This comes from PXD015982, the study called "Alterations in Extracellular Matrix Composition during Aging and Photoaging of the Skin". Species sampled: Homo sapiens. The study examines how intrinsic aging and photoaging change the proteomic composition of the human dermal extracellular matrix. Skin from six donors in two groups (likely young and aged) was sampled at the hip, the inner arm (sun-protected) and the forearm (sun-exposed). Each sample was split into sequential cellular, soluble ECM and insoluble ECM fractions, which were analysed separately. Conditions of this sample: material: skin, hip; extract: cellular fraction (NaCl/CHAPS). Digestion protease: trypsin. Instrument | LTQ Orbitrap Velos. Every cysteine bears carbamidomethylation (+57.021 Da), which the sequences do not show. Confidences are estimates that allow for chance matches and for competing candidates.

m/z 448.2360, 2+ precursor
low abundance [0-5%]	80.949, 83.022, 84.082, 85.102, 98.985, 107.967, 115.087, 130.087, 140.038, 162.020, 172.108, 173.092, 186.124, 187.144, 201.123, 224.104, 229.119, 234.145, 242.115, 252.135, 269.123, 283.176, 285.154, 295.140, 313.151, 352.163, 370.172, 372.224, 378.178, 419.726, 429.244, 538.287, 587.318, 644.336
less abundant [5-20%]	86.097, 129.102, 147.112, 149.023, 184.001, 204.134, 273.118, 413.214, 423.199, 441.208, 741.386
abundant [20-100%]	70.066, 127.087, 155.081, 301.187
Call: GPPGSAGAPGK 99%
Modified residues: none
Precursor error: +1.7 ppm
Intensity explained: 80%
Cleavages seen: 9 of 10
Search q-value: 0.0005
From protein: Collagen alpha-1(I) chain (COL1A1, P02452)
Residues: 1142-1152
Taxon: Homo sapiens
Order not fixed by the main ion series: S5-A6
Explained peaks:
| m/z | ion |
|---|---|
| 70.066 | imm(P) |
| 84.082 | imm(K-NH3) |
| 127.087 | a(2) |
| 129.102 | y(1)-H2O |
| 130.087 | y(1)-NH3 |
| 147.112 | y(1) |
| 155.081 | b(2) |
| 186.124 | y(2)-H2O |
| 204.134 | y(2) |
| 224.104 | internal-PGS-H2O |
| 242.115 | internal-PGS |
| 252.135 | b(3) |
| 273.118 | internal-GSAG |
| 283.176 | y(3)-H2O |
| 285.154 | y(7)-H2O(2+) |
| 301.187 | y(3) |
| 313.151 | internal-PGSA |
| 370.172 | internal-PGSAG |
| 372.224 | y(4) |
| 378.178 | b(5)-H2O |
| 419.726 | y(10)(2+) |
| 429.244 | y(5) |
| 441.208 | internal-PGSAGA |
| 587.318 | y(7) |
| 644.336 | y(8) |
| 741.386 | y(9) |